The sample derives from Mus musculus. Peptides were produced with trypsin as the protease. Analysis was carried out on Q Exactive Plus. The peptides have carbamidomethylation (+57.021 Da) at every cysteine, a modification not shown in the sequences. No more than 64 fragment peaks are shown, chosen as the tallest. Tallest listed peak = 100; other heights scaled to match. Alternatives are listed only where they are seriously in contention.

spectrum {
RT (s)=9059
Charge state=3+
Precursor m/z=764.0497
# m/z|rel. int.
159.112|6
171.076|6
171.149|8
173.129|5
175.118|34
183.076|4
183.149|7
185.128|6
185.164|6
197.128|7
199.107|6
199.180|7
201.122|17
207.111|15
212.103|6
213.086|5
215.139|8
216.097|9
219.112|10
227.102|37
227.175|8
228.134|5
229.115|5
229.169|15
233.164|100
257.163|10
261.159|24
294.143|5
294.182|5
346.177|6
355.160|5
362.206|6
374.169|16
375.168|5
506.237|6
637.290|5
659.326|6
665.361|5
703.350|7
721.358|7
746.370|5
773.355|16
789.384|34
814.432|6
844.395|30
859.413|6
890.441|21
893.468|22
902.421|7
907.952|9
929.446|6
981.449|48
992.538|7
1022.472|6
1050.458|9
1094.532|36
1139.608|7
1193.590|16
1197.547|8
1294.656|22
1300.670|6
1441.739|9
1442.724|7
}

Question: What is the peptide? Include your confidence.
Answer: FITNPEFFTVLHANYSAYR (confidence 99%)

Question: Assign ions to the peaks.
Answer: 173.13 = internal-TV-CO, 175.12 = y1+, 197.13 = internal-IT-H2O, 199.11 = internal-PE-CO, 201.12 = internal-TV, 212.10 = internal-NP, 215.14 = internal-IT, 216.10 = internal-TN, 227.10 = internal-PE, 233.16 = a2+, 261.16 = b2+, 362.21 = b3+, 374.17 = internal-PEF, 659.33 = y5+, 721.36 = y12++, 773.36 = y6+, 844.40 = y7+, 859.41 = y14++, 907.95 = y15++, 981.45 = y8+, 1094.53 = y9+, 1193.59 = y10+, 1294.66 = y11+, 1441.74 = y12+

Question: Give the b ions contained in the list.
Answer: b2 and b3.